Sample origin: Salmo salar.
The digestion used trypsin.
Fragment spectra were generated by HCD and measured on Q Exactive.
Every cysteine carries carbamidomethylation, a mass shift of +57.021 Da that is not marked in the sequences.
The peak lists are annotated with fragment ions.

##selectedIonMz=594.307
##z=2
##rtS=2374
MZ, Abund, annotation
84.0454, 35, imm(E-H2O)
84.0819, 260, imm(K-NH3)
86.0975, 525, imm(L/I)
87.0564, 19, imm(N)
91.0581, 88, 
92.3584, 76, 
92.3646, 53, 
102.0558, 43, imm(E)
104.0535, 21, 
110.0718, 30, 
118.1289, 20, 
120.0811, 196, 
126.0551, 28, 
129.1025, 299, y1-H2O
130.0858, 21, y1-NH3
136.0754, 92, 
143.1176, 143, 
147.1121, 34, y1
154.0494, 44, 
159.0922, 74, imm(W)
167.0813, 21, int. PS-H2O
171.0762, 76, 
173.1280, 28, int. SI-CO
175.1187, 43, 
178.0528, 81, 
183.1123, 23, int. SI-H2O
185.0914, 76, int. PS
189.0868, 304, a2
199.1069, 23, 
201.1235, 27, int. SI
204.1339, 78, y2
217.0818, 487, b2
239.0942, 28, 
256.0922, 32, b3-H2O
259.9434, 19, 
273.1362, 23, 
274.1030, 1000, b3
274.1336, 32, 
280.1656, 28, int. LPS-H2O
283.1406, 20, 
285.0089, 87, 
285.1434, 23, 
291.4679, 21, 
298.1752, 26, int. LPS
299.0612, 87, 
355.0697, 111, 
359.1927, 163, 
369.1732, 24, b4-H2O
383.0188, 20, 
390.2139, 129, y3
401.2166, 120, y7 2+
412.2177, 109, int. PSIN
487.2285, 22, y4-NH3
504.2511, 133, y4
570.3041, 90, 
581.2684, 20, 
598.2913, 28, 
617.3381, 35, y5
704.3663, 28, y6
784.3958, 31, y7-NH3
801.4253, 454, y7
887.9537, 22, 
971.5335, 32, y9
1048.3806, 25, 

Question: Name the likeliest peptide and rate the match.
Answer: {"SEGLPSINWGK": "confident"}

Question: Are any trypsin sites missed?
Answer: It has none.